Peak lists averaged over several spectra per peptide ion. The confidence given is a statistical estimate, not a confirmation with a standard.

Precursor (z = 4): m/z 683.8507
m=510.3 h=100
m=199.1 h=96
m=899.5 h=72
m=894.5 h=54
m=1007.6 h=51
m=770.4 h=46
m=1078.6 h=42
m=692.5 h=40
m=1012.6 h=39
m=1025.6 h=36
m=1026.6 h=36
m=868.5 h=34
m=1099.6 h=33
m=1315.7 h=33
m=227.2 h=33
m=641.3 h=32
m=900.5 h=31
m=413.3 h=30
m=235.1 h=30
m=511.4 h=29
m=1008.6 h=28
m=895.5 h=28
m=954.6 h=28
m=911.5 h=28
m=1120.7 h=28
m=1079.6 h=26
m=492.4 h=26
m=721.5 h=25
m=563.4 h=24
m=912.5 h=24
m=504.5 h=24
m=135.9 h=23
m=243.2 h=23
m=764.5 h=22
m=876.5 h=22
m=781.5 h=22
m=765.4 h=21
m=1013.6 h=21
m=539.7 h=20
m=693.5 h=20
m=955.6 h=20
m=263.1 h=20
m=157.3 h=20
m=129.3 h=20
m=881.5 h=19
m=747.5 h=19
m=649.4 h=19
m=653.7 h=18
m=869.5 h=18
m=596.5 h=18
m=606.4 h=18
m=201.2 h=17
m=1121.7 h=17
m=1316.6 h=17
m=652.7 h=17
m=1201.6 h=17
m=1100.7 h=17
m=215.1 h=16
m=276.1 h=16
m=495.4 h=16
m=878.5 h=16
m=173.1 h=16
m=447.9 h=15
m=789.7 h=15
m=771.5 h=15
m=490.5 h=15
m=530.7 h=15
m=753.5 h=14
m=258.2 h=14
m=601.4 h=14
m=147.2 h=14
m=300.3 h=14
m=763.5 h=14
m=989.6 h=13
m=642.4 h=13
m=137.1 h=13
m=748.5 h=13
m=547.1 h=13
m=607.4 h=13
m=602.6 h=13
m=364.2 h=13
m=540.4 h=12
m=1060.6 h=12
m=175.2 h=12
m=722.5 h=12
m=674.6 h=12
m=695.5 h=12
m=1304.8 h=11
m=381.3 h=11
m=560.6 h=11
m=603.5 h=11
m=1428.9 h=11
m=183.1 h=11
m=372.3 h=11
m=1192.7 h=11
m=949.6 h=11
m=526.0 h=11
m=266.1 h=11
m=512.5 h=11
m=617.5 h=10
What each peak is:
* 510.3 = y4
* 199.1 = a2
* 899.5 = y7
* 1007.6 = b9
* 770.4 = y6
* 1012.6 = y8
* 1099.6 = y9
* 1315.7 = y11
* 227.2 = b2
* 641.3 = y5
* 900.5 = y7 13C
* 413.3 = y3 or b4
* 511.4 = y4 13C
* 1008.6 = b9 13C
* 1120.7 = b10
* 492.4 = y4-H2O
* 504.5 = b9++
* 764.5 = b7
* 1013.6 = y8 13C
* 881.5 = y7-H2O
* 1121.7 = b10 13C
* 1316.6 = y11 13C
* 1100.7 = y9 13C
* 276.1 = y2
* 771.5 = y6 13C
* 147.2 = y1
* 989.6 = b9-H2O
* 642.4 = y5 13C
* 1304.8 = b12
* 1428.9 = y12
* 617.5 = b11++
Call: ILEGTLHQDLLALDTSLEEMPHEK
P(correct): 0.99
Other contenders: none
Mods: none
Formula: C119H194N30O41S
Share of listed intensity explained: 42%
Bonds covered: 15 of 23
Order not fixed by the main ion series: E3-H7, Q8-D9, D14-T15, P21-H22

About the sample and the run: The sample derives from Zea mays. These are HCD spectra. Fragment tolerance: 0.5 m/z.